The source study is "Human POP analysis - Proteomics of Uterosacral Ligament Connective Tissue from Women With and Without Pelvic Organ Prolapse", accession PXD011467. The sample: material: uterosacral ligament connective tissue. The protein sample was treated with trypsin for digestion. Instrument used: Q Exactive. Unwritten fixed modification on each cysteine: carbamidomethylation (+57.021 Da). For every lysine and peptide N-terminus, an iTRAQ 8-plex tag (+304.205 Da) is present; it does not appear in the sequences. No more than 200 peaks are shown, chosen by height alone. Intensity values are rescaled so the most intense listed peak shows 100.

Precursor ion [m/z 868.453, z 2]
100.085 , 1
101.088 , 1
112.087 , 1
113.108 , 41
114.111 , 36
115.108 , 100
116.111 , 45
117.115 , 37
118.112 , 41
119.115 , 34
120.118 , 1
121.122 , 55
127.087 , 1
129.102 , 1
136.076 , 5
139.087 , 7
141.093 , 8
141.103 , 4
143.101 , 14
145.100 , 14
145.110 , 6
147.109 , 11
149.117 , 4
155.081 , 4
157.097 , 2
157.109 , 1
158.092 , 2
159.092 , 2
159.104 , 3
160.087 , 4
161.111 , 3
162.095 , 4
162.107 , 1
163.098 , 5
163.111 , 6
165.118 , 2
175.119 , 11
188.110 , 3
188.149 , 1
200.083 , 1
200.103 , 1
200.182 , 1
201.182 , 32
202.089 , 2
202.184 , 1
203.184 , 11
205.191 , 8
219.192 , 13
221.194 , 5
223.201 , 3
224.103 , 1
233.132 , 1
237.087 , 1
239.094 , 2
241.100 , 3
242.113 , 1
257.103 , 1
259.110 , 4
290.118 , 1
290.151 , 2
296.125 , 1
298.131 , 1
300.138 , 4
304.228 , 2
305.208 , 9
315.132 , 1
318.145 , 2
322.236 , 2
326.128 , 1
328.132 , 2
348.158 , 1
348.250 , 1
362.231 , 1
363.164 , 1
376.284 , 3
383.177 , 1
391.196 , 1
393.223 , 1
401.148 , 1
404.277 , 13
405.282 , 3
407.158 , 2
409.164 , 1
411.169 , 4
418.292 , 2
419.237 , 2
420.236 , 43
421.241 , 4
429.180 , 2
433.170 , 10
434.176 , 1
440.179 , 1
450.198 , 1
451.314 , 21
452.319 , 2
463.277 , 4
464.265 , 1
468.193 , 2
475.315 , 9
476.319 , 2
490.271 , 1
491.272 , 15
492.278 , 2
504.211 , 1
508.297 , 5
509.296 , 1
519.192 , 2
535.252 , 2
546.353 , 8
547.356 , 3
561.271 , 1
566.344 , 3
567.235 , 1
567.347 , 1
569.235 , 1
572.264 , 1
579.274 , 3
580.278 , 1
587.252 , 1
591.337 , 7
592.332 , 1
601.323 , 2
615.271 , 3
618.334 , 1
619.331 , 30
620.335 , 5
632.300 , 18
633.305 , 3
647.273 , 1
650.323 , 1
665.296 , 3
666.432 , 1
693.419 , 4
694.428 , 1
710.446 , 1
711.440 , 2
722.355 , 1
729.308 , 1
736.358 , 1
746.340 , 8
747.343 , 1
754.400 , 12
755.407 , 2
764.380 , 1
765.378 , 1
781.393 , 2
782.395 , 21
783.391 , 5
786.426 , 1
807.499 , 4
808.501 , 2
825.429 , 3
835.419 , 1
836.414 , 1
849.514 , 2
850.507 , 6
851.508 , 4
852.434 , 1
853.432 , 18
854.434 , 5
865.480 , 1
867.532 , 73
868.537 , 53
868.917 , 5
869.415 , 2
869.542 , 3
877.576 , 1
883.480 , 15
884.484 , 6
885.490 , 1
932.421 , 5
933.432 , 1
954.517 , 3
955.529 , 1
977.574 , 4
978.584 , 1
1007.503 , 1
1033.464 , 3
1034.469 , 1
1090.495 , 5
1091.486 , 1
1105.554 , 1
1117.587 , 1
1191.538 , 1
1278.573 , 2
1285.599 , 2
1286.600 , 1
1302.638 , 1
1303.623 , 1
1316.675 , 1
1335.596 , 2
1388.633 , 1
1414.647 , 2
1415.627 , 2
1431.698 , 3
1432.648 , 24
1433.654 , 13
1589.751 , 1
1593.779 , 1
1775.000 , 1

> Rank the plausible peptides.
DAQYAPGYDK (99%)

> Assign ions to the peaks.
  115.108 reporter ion
  121.122 reporter ion
  116.111 reporter ion
  420.236 b1
  118.112 reporter ion
  113.108 reporter ion
  117.115 reporter ion
  114.111 reporter ion
  119.115 reporter ion
  619.331 b3
  451.314 y1
  782.395 b4
  853.432 b5
  883.480 y5
  491.272 b2
  754.400 a4
  433.170 int. PGYD
  591.337 a3
  884.484 y5+i
  136.076 immonium Y
  854.434 b5+i
  620.335 b3+i
  421.241 b1+i
  463.277 a2
  954.517 y6
  566.344 y2
  452.319 y1+i
  492.278 b2+i
  1285.599 b9
  318.145 int. PGY
  601.323 b3-H2O
  755.407 a4+i
  120.118 reporter ion
  764.380 b4-H2O
  1286.600 b9+i
  835.419 b5-H2O
  434.176 int. PGYD+i
  650.323 y9-NH3^2
  955.529 y6+i
  765.378 b4-H2O+i
  786.426 y4
  1007.503 b7
  1316.675 y9
  885.490 y5+2i
  1117.587 y7
  363.164 int. AQY
  865.480 y5-H2O
  567.347 y2+i

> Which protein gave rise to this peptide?
Complement factor B (CFB, P00751), residues 659 to 668.

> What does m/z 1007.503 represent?
The ion at m/z 1007.503 is b7, corresponding to the first 7 residues (DAQYAPG), charge 1+.

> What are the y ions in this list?
y1, y2, y4, y5, y6, y7 and y9.